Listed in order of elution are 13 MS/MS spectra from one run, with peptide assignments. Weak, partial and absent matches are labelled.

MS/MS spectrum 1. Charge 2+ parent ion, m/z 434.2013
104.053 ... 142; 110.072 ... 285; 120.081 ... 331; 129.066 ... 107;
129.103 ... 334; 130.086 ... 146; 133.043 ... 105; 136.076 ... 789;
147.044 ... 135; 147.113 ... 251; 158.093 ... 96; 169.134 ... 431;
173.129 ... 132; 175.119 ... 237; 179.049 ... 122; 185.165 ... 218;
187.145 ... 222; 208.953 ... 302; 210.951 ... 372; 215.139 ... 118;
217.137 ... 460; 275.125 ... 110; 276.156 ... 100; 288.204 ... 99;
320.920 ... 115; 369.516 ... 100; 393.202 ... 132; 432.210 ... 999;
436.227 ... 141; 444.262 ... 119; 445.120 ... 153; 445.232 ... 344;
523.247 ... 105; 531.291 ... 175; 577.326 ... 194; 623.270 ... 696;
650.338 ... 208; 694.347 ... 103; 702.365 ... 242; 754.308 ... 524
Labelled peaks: {"imm. M": 104.05, "y1-H2O": 129.10, "y1-NH3": 130.09, "y1": 147.11, "a2": 217.14, "y5": 623.27, "y6": 754.31}
Possible identities:
#1 LMDETMK (uncertain)
#2 IMEAM(ox)EK (outside chance)
More than one sequence is compatible with the scan.

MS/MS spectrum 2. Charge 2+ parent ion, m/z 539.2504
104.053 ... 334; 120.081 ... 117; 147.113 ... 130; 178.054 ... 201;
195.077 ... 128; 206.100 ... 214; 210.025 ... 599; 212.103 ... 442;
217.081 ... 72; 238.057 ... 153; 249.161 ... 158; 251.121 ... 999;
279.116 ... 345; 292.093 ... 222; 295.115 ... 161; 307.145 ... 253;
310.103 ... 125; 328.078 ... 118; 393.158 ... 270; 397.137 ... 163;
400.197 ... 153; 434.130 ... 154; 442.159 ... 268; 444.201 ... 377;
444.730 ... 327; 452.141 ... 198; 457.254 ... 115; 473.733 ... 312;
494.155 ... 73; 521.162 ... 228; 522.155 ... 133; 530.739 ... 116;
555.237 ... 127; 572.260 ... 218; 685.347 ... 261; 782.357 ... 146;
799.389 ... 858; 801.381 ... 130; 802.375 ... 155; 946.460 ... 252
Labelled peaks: {"imm. M": 104.05, "imm. F": 120.08, "y1": 147.11, "a2": 251.12, "b2": 279.12, "y2": 307.15, "b3": 393.16, "y6++": 400.20, "y3": 444.20, "y7++": 473.73, "p-NH3++": 530.74, "y4-NH3": 555.24, "y4": 572.26, "y5": 685.35, "y6-NH3": 782.36, "y6": 799.39, "y7": 946.46}
Possible identities:
#1 MFNIQHC(cam)K (secure)
Chemical formula: C46H72N14O12S2
Calculated mass: 1076.4896 Da
Organism: Homo sapiens
Order not shown by the fragments: none

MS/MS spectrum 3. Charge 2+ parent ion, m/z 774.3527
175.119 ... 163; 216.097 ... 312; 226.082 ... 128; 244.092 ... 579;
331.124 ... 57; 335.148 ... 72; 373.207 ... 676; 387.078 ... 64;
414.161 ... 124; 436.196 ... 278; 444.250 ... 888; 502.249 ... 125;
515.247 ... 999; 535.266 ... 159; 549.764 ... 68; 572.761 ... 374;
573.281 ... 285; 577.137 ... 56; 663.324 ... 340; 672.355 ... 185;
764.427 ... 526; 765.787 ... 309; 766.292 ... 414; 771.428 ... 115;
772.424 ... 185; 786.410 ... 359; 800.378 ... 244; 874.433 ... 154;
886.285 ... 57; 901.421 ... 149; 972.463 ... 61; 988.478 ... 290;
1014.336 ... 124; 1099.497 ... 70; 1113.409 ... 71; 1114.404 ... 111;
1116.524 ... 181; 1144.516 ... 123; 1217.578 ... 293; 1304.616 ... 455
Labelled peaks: {"a2": 216.10, "b2-H2O": 226.08, "b2": 244.09, "b3": 331.12, "y3": 373.21, "b4-H2O": 414.16, "y4": 502.25, "y10-H2O++": 549.76, "y5": 573.28, "y6": 672.36, "y7": 771.43, "y8": 874.43, "y9": 988.48, "y10-NH3": 1099.50, "y10": 1116.52, "y11": 1217.58, "y12": 1304.62}
Possible identities:
#1 NESTQNCVVAEPEK (secure)
Chemical formula: C62H102N18O26S
Calculated mass: 1546.6933 Da
Organism: Homo sapiens
Order not shown by the fragments: N1-E2, P12-K14

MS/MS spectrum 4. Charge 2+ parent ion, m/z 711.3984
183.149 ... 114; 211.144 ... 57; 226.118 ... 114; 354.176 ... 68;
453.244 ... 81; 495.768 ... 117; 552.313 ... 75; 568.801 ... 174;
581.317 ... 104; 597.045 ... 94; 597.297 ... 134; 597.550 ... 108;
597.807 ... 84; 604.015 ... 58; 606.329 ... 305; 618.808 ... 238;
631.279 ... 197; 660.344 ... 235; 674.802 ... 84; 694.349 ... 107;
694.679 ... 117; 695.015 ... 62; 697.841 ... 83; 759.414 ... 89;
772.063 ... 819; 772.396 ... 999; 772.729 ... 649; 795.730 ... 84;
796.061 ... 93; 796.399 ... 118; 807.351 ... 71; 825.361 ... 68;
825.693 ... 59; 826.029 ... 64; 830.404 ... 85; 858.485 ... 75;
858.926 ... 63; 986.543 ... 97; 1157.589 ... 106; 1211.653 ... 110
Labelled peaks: {"a2": 183.15, "b2": 211.14, "y10++": 606.33, "y5": 660.34, "y6": 759.41, "y7": 858.49, "y8": 986.54, "y10": 1211.65}
Possible identities:
#1 PIPQQVVPYPQR (probable)
Chemical formula: C66H104N18O17
Calculated mass: 1420.7827 Da
Organism: Homo sapiens
Order not shown by the fragments: P1-I2, P3-Q4, P8-R12

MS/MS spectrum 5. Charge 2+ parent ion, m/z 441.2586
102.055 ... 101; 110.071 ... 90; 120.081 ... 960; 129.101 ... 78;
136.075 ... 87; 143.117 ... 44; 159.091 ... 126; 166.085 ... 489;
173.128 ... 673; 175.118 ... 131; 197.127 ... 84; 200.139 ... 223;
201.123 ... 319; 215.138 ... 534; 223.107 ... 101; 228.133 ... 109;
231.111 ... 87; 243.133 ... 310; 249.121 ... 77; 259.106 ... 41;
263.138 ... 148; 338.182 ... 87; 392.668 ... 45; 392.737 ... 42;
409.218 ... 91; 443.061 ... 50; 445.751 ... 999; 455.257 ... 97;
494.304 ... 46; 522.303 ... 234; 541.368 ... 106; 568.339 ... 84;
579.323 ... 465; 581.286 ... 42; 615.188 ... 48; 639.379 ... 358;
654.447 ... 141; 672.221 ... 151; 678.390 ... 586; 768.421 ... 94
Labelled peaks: {"imm. E": 102.06, "imm. H": 110.07, "a2": 215.14, "y4++": 228.13, "b2": 243.13, "y4": 455.26, "y5": 568.34, "y6": 639.38, "y7": 768.42}
Possible identities:
#1 LEALSHLV (secure)
Chemical formula: C40H68N10O12
Calculated mass: 880.5018 Da
Organism: Homo sapiens
Order not shown by the fragments: S5-V8

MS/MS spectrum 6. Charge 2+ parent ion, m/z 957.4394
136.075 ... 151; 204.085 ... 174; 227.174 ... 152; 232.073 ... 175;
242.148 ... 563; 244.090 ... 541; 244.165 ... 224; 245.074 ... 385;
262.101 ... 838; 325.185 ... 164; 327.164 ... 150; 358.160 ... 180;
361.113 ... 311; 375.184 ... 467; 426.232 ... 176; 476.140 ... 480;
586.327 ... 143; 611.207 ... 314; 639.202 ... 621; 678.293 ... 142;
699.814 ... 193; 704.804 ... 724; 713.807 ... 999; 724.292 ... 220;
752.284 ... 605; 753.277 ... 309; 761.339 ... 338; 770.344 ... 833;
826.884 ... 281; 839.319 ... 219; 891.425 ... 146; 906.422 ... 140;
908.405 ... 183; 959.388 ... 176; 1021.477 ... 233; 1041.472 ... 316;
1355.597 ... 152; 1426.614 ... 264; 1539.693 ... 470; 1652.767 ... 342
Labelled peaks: {"LL internal": 227.17, "AC(cam) internal": 232.07, "LQ internal": 242.15, "y2-H2O": 244.09, "y2-NH3": 245.07, "y2": 262.10, "PGAV internal": 325.19, "b4": 327.16, "y3-NH3": 358.16, "y3": 375.18, "b5": 426.23, "b13++": 678.29, "b14-H2O++": 704.80, "b14++": 713.81, "b15-H2O++": 761.34, "b15++": 770.34, "b16++": 826.88, "b9": 908.41, "b10": 1021.48, "b13": 1355.60, "b14": 1426.61, "b15": 1539.69, "b16": 1652.77}
Possible identities:
#1 TPGAVNAC(cam)HLSC(cam)SALLQD (probable)
Chemical formula: C78H128N24O28S2
Calculated mass: 1912.8771 Da
Organism: Homo sapiens
Order not shown by the fragments: T1-A4, N6-H9, S11-S13, Q17-D18

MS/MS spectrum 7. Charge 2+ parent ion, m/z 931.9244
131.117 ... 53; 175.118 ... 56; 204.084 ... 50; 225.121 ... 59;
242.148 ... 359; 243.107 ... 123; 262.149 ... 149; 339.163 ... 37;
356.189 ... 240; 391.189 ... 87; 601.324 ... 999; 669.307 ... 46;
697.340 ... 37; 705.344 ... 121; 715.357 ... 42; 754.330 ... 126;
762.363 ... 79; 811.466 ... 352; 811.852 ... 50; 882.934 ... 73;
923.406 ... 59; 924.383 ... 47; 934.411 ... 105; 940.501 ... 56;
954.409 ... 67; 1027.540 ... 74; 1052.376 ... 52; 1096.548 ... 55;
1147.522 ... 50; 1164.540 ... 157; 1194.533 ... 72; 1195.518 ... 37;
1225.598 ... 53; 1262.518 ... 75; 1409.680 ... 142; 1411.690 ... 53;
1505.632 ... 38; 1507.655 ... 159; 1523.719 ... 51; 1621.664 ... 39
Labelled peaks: {"y1": 175.12, "b2-NH3": 225.12, "b2": 242.15, "QN internal": 243.11, "y2": 262.15, "b3-NH3": 339.16, "b3": 356.19, "y3": 391.19, "y5": 601.32, "b6": 669.31, "y13-H3PO4++": 705.34, "y13++": 754.33, "y14-H3PO4++": 762.36, "y7": 811.47, "p-H3PO4++": 882.93, "p-NH3++": 923.41, "y8": 940.50, "b9-H3PO4": 954.41, "y9": 1027.54, "b9": 1052.38, "y10-H3PO4": 1096.55, "b11-H3PO4": 1164.54, "y10": 1194.53, "y11-H3PO4": 1225.60, "b11": 1262.52, "y13-H3PO4": 1409.68, "y13": 1507.66, "y14-H3PO4": 1523.72}
Possible identities:
#1 LQNPSES(ph)SEPIPLESR (probable)
Chemical formula: C75H124N21O32P
Calculated mass: 1861.8459 Da
Organism: Homo sapiens
Order not shown by the fragments: L1-Q2, P4-E6, P10-I11, P12-L13

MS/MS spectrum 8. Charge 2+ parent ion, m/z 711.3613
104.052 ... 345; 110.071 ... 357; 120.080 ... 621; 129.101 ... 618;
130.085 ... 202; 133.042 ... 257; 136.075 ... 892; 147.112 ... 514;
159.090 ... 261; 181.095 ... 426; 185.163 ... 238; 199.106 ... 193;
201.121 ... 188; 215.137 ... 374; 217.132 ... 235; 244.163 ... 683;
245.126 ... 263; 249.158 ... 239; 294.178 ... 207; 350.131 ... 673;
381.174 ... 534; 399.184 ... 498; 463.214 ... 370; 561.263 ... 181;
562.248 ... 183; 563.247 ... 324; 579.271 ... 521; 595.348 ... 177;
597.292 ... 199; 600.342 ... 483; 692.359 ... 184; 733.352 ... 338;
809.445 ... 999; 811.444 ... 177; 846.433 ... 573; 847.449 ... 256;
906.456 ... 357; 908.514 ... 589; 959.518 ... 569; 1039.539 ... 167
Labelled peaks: {"y1-H2O": 129.10, "y1-NH3": 130.09, "imm. C(cam)": 133.04, "imm. Y": 136.08, "y1": 147.11, "y2": 244.16, "b3": 350.13, "b4": 463.21, "y6": 733.35, "y7": 846.43, "y8": 959.52}
Possible identities:
#1 GEYIILC(cam)SEIPK (secure)
Chemical formula: C64H104N14O20S
Calculated mass: 1420.7272 Da
Organism: Homo sapiens
Order not shown by the fragments: G1-Y3, C7-I10

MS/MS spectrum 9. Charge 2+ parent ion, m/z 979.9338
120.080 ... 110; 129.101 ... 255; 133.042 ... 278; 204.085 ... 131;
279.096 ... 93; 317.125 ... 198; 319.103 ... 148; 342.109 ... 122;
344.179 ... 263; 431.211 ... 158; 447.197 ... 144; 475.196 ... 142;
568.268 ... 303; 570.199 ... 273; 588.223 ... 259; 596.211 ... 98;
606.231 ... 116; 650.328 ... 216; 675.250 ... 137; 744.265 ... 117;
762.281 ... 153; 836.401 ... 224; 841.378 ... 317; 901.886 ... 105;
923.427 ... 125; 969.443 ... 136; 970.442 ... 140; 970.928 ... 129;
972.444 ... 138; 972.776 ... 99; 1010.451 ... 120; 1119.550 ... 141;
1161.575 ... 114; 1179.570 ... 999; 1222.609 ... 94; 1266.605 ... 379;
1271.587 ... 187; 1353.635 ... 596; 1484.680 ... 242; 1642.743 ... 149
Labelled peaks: {"a2": 129.10, "imm. C(cam)": 133.04, "b3": 317.13, "C(cam)GT internal": 319.10, "y3": 344.18, "y4": 431.21, "a5": 447.20, "b5": 475.20, "y5": 568.27, "b6-H2O": 588.22, "b6": 606.23, "b7-H2O": 675.25, "b8-H2O": 762.28, "y7": 841.38, "y16++": 901.89, "y8": 969.44, "y8 13C": 970.44, "p-H2O++": 970.93, "y10-H2O": 1161.58, "y10": 1179.57, "y11": 1266.61, "y12": 1353.64, "y13": 1484.68, "y15": 1642.74}
Possible identities:
#1 GVC(cam)GTMSSPLQC(cam)IHSPDL (secure)
Chemical formula: C80H131N23O28S3
Calculated mass: 1957.8696 Da
Organism: Homo sapiens
Order not shown by the fragments: G1-V2, G4-T5, P9-L10, C12-I13, P16-L18

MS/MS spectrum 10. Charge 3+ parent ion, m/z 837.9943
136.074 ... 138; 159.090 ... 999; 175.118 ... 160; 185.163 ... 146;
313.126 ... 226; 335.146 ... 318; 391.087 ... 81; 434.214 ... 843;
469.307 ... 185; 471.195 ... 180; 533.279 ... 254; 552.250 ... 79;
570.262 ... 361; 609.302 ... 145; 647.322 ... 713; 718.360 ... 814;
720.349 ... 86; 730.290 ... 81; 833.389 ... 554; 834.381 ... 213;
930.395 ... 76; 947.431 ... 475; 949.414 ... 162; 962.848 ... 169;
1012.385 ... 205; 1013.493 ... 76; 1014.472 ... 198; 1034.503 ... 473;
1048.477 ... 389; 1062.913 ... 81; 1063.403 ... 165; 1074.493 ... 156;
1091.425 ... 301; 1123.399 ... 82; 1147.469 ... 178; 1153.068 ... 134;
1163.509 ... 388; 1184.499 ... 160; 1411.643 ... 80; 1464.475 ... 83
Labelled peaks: {"imm. Y": 136.07, "imm. W": 159.09, "y1": 175.12, "b3-H2O": 313.13, "y2": 335.15, "y3": 434.21, "b5-H2O": 471.20, "y4": 533.28, "b6-H2O": 570.26, "y5": 647.32, "y6": 718.36, "b7-H2O": 730.29, "y7": 833.39, "y8-NH3": 930.40, "y8": 947.43, "y15++": 962.85, "y16++": 1012.39, "y9": 1048.48, "y17++": 1062.91, "y18++": 1091.43, "y10": 1163.51}
Possible identities:
#1 GSWGTVC(cam)DDYWDTNDANVVC(cam)R and a sodium ion in place of a proton (+21.982 Da), position not fixed by the fragments (probable)
Organism: Homo sapiens

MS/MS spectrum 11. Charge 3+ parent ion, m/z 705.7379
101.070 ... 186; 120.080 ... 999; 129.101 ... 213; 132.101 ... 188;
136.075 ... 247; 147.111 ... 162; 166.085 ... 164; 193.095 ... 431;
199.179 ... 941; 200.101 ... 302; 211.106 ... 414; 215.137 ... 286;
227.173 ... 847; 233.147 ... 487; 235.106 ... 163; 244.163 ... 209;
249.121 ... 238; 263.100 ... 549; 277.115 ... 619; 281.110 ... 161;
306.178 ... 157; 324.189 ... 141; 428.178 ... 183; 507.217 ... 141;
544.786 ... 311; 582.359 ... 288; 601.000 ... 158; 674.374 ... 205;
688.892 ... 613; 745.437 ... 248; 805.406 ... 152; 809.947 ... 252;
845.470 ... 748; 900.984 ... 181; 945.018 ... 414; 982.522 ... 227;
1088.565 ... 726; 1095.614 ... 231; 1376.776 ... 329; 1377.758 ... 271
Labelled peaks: {"imm. Q": 101.07, "y1-H2O": 129.10, "y1": 147.11, "a2": 199.18, "b2": 227.17, "y12++": 688.89, "y13++": 745.44, "y14++": 809.95, "y7": 845.47, "y16-NH3++": 900.98, "y17++": 945.02, "y8": 982.52, "y9": 1095.61, "y12": 1376.78}
Possible identities:
#1 LLAQAELPAILHTELNLQK (probable)
Chemical formula: C96H163N25O28
Calculated mass: 2114.2099 Da
Organism: Homo sapiens
Order not shown by the fragments: A3-A5, P8-I10, T13-Q18

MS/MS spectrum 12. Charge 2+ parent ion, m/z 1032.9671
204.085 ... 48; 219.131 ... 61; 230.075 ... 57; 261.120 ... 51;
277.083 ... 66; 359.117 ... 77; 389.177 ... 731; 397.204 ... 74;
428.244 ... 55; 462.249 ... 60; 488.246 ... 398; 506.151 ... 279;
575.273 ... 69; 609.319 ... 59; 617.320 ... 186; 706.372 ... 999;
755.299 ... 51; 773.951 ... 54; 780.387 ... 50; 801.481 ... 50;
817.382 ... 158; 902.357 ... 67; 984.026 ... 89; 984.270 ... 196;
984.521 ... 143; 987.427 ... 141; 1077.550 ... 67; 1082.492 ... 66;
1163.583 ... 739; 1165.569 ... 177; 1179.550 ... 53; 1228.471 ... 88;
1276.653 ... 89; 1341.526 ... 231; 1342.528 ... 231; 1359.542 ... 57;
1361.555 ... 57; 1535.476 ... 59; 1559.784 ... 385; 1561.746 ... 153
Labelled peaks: {"b2": 230.08, "b3": 359.12, "PADL internal": 397.20, "y4": 462.25, "b4": 506.15, "y5": 609.32, "y15++": 780.39, "b8": 902.36, "y11": 1163.58, "y15": 1559.78}
Possible identities:
#1 NDEM(ox)PADLPSLAADFVESK (probable)
Chemical formula: C88H137N21O34S
Calculated mass: 2063.9358 Da
Organism: Homo sapiens
Order not shown by the fragments: N1-D2, P5-L8, P9-D14, V16-K19

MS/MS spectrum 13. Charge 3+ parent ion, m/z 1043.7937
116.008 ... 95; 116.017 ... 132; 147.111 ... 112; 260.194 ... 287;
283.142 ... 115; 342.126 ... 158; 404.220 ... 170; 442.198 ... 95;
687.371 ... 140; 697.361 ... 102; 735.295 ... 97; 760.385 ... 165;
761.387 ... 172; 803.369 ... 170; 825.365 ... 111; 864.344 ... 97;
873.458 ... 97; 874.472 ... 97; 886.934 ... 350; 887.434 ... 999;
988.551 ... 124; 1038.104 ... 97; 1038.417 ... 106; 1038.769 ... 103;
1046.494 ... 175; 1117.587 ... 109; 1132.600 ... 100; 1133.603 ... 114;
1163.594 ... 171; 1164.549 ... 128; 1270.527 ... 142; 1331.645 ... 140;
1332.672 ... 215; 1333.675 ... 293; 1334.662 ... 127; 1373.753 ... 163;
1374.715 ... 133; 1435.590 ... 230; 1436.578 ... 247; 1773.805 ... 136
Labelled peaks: {"y1": 147.11, "y2": 260.19, "b6": 735.30, "y7": 825.37, "p-NH3+++": 1038.10, "b9": 1038.42, "y19++": 1046.49, "b26++": 1435.59}
Possible identities:
#1 YRGDQDATMSILDISMMTGFAPDTDDLK, carrying a sodium ion in place of a proton (+21.982 Da) at an undetermined site (uncertain)

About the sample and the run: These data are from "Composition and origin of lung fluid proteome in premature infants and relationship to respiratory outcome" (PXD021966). Biological source: Homo sapiens. Global proteomics of tracheal aspirate and plasma from intubated extremely premature infants with lung injury, to find the composition and origin of lung fluid proteins and candidate biomarkers of later respiratory outcome. This deposit contains tracheal aspirate and plasma runs from different infants. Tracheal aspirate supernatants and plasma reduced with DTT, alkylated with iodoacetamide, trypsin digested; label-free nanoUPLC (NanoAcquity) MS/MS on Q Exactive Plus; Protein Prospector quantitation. Recorded for this sample: material: tracheal aspirate; clinical group: intubated premature infant with lung injury. Cleavage enzyme: trypsin. Frag. method: HCD.